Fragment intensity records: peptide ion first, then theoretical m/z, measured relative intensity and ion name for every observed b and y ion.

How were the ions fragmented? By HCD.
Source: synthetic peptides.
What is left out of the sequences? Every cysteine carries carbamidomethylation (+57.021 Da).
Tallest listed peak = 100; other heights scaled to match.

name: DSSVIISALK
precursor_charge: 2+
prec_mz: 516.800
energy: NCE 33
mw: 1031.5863
mz: [147.11, 203.07, 260.20, 290.10, 322.72, 331.23, 389.17, 418.27, 502.25, 531.35, 644.43, 743.50, 830.53]
RelativeIntensity: [14, 18, 11, 10, 5, 8, 7, 34, 3, 52, 100, 31, 35]
ion: ["y1+", "b2+", "y2+", "b3+", "y6++", "y3+", "b4+", "y4+", "b5+", "y5+", "y6+", "y7+", "y8+"]

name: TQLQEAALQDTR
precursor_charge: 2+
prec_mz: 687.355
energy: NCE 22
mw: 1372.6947
mz: [175.12, 230.11, 276.17, 343.20, 391.19, 471.26, 516.26, 519.25, 572.80, 600.30, 632.34, 636.83, 671.34, 703.37, 742.37, 774.41, 855.46, 903.45, 983.52, 1031.51, 1098.54, 1144.60, 1199.59]
RelativeIntensity: [4, 100, 19, 36, 18, 19, 3, 34, 30, 19, 36, 6, 15, 48, 17, 53, 15, 63, 8, 72, 6, 96, 2]
ion: ["y1+", "b2+", "y2+", "b3+", "y3+", "b4+", "y9++", "y4+", "y10++", "b5+", "y5+", "y11++", "b6+", "y6+", "b7+", "y7+", "b8+", "y8+", "b9+", "y9+", "b10+", "y10+", "b11+"]

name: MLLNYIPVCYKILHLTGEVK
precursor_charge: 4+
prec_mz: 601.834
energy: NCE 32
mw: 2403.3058
mz: [147.11, 245.13, 246.18, 358.22, 375.22, 432.25, 448.76, 472.26, 520.63, 533.29, 552.98, 569.35, 590.67, 635.32, 646.38, 650.88, 658.36, 677.37, 730.90, 748.41, 780.43, 783.44, 811.45, 828.96, 885.50, 896.52, 967.03, 1009.60, 1024.06, 1137.70, 1300.76, 1460.79, 1656.91]
RelativeIntensity: [6, 38, 14, 5, 1, 4, 1, 5, 1, 9, 32, 2, 6, 8, 7, 2, 1, 1, 24, 1, 8, 11, 1, 100, 12, 7, 4, 7, 2, 3, 2, 1, 2]
ion: ["y1+", "b2+", "y2+", "b3+", "y3+", "y4+", "y8++", "b4+", "y13+++", "y5+", "y14+++", "y10++", "y15+++", "b5+", "y6+", "y11++", "b16+++", "b17+++", "y12++", "b6+", "y13++", "y7+", "b13++", "y14++", "y15++", "y8+", "y16++", "y9+", "y17++", "y10+", "y11+", "y12+", "y14+"]